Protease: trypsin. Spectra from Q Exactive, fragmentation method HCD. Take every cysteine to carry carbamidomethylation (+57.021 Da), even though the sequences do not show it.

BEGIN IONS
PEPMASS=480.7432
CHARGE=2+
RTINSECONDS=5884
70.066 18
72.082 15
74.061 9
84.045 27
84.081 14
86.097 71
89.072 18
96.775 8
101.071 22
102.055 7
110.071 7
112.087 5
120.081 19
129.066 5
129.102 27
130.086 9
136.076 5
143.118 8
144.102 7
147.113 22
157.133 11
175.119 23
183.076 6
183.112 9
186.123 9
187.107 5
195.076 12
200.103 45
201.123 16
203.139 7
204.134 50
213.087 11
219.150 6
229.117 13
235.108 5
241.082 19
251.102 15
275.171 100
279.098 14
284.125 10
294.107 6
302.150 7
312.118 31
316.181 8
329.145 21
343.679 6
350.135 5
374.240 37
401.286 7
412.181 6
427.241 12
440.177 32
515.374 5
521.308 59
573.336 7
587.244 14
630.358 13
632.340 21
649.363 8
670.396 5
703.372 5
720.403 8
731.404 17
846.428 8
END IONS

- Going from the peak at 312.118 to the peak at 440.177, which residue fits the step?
  Observed 128.059, residue mass 128.059, matched to glutamine (Q).

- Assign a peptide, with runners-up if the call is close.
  {"[Gln->pyro-Glu]-QEAQFVAGK": "99%"}

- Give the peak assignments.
  imm. V at 72.082; a(1) at 84.045; imm. K-17 at 84.081; imm. Q at 101.071; imm. E at 102.055; imm. F at 120.081; internal AG at 129.066; y(1)-18 at 129.102; y(1)-17 at 130.086; y(1) at 147.113; y(2)-18 at 186.123; y(2)-17 at 187.107; internal AQ at 200.103; y(2) at 204.134; a(2) at 213.087; b(2) at 241.082; y(3) at 275.171; a(3) at 284.125; b(3)-18 at 294.107; b(3) at 312.118; internal EAQ at 329.145; y(4) at 374.240; a(4) at 412.181; b(4) at 440.177; y(5) at 521.308; b(5) at 587.244; y(6)-17 at 632.340; y(6) at 649.363; y(7)-17 at 703.372; y(7) at 720.403